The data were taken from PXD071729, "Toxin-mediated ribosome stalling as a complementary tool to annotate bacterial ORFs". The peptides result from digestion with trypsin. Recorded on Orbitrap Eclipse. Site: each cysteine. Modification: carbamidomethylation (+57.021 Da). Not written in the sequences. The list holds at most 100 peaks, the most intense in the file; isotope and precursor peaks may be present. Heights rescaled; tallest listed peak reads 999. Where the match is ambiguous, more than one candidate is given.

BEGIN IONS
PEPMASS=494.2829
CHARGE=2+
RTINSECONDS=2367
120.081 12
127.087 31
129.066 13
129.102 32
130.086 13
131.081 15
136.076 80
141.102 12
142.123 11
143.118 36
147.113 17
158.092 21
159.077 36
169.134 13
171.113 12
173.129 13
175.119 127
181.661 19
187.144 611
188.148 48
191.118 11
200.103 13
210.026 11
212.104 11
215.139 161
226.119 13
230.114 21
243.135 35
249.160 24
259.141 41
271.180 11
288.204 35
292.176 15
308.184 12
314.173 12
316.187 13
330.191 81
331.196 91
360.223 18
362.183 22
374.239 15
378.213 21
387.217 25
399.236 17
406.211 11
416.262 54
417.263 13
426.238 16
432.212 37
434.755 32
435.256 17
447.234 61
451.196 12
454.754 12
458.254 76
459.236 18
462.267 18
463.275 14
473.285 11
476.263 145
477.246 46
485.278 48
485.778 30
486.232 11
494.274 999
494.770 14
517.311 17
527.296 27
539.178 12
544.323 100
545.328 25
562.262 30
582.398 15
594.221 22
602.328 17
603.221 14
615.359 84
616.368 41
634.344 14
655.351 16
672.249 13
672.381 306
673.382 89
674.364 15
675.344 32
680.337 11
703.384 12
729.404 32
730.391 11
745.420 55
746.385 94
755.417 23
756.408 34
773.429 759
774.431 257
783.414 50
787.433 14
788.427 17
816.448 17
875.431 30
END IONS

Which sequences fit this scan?
TLTGAQQLR
Confidence in the match: 0.99
Competing matches: n/a

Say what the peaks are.
y1	175.119
y2	288.204
y3	416.262
y4	544.323
y5	615.359
y5²⁺	308.184
y6	672.381
y7	773.429
y7²⁺	387.217
b2	215.139
b3	316.187
y1-NH3	158.092
y2-NH3	271.180
y3-NH3	399.236
y4-NH3	527.296
y6-NH3	655.351
y7-H2O	755.417
y7-NH3	756.408
y7-H2O²⁺	378.213
y8-H2O²⁺	434.755
b5-H2O	426.238
a2	187.144
precursor-H2O²⁺	485.278
internal-GA	129.066
internal-TG-CO	131.081
internal-TG	159.077
internal-AQ	200.103
internal-TGA-H2O	212.104
internal-TGA	230.114
a2+i	188.148
y3+i	417.263
y8-H2O²⁺+i	435.256
precursor-H2O²⁺+i	485.778
y4+i	545.328
y5+i	616.368
y6+i	673.382
y7+i	774.431

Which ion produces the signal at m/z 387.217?
The ion y7²⁺ gives the peak at m/z 387.217; it corresponds to the last 7 residues (TGAQQLR), charge 2+.

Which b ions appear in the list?
b2 and b3.

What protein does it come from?
Probable zinc metalloprotease Zmp1 (zmp1, I6X8R2), residues 314 to 322.

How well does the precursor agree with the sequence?
The m/z should be 494.2827 in theory, so the error is +0.4 ppm.